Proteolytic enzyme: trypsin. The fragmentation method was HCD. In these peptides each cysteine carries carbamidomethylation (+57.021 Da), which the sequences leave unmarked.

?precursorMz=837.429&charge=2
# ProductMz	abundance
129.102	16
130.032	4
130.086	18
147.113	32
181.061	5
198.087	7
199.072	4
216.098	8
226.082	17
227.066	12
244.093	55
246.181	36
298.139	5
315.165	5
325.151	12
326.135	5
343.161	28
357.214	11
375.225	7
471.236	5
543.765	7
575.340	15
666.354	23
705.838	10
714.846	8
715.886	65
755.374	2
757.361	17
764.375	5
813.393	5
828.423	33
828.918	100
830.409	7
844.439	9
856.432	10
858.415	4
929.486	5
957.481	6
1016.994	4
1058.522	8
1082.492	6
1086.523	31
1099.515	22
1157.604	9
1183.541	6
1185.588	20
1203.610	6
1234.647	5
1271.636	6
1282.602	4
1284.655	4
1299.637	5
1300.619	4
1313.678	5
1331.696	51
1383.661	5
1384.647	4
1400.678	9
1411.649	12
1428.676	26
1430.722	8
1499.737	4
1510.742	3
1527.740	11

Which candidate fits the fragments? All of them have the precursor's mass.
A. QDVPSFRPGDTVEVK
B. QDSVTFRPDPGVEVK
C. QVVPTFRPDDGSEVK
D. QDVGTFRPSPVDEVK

The peptide is QDVPSFRPGDTVEVK (A).

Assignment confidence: very strong, 99%
Peak annotations: y1-H2O (129.102); y1-NH3 (130.086); y1 (147.113); a2 (216.098); b2-H2O (226.082); b2-NH3 (227.066); b2 (244.093); y2 (246.181); a3 (315.165); b3-H2O (325.151); b3-NH3 (326.135); b3 (343.161); y3-H2O (357.214); y3 (375.225); y5 (575.340); y12(2+) (666.354); b13-H2O(2+) (705.838); b13(2+) (714.846); y13(2+) (715.886); b14-H2O(2+) (755.374); b14(2+) (764.375); b7-NH3 (813.393); p-H2O(2+) (828.423); p-NH3(2+) (828.918); b7 (830.409); y8 (844.439); b10-NH3 (1082.492); b10 (1099.515); b11-NH3 (1183.541); y11 (1234.647); a12 (1271.636); b12-NH3 (1282.602); b12 (1299.637); y12-H2O (1313.678); y12 (1331.696); a13 (1400.678); b13-NH3 (1411.649); b13 (1428.676); b14 (1527.740)